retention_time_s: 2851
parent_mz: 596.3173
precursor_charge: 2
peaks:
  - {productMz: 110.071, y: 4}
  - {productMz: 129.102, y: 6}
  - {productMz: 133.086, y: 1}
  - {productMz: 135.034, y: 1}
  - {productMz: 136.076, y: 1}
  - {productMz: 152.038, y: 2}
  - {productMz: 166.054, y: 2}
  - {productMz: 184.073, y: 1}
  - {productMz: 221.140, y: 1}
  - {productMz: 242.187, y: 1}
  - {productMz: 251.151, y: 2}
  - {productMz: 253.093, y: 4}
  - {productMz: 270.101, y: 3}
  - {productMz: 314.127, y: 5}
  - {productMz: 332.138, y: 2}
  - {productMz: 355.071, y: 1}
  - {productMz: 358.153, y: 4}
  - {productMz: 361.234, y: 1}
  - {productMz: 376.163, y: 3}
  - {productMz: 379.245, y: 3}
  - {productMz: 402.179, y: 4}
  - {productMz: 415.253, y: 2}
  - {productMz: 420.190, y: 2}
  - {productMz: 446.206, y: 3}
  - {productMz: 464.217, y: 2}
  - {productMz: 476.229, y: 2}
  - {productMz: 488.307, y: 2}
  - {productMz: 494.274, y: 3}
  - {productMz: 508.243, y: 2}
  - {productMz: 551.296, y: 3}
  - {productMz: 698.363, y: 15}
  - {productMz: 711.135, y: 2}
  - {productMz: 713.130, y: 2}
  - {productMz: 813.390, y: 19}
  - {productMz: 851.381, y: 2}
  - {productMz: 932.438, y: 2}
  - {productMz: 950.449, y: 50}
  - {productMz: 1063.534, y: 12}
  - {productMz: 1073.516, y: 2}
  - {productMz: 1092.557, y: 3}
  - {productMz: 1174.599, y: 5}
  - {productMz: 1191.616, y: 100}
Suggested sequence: KLHDFGYRGV
Match confidence: 99%
PTMs: none | Monoisotopic mass: 1190.6196 Da | Mass error: +0.3 ppm | Intensity explained: 40% | Bond coverage: 6 of 9 | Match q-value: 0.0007 | Protein match: Nicotinamide phosphoribosyltransferase (NAMPT, P43490) | Protein positions: 189-198 | Species: Homo sapiens | Observed mass: 1190.620 Da | Stretches of unproven order: Y7-V10
Assignments: 110.071 immonium H, 136.076 immonium Y, 242.187 b2, 361.234 b3-H2O, 379.245 b3, 494.274 b4, 551.296 y5, 698.363 b6, 813.390 y7, 932.438 y8-H2O, 950.449 y8, 1063.534 y9

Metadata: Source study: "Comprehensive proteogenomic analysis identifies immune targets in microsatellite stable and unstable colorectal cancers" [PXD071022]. The specimen is from Homo sapiens. The sample: material: primary tumor tissue (colon); clinical group: colorectal adenocarcinoma; extract: HLA class I peptides (W6/32 immunoprecipitation). Keep in mind that nobody digested this sample with a protease before measuring it. Mass spectrometer: Orbitrap Ascend.